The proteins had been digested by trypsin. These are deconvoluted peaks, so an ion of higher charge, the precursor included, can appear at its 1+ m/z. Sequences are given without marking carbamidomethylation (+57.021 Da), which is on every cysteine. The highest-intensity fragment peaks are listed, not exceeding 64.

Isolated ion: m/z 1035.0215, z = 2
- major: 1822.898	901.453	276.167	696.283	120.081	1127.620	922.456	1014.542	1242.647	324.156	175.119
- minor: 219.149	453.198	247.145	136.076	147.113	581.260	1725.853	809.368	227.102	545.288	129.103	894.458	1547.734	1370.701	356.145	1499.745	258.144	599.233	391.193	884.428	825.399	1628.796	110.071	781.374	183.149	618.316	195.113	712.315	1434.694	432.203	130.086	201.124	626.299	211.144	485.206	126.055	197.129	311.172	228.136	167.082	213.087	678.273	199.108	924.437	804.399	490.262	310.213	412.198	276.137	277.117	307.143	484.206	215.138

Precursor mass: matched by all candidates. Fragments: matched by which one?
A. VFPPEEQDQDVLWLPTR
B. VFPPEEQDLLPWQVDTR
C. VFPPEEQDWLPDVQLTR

B
Totals of matched b and y ions: 10 for A, 16 for B and 10 for C.

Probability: 99%
Fragment ions:
- 175.119: y1
- 276.167: y2
- 391.193: y3
- 490.262: y4
- 618.316: y5
- 804.399: y6
- 901.453: y7
- 1014.542: y8
- 1127.620: y9
- 1242.647: y10
- 1370.701: y11
- 1499.745: y12
- 1628.796: y13
- 1725.853: y14
- 1822.898: y15
- 247.145: b2
- 884.428: y7-NH3
- 1434.694: b12-NH3
- 219.149: a2
- 183.149: int LP-CO
- 195.113: int PP
- 199.108: int PE-CO
- 211.144: int LP
- 227.102: int PE
- 228.136: int QV
- 324.156: int PPE
- 356.145: int PEE
- 412.198: int PWQ
- 453.198: int PPEE
- 484.206: int PEEQ
- 581.260: int PPEEQ
- 599.233: int PEEQD
- 696.283: int PPEEQD
- 712.315: int PEEQDL
- 120.081: immonium F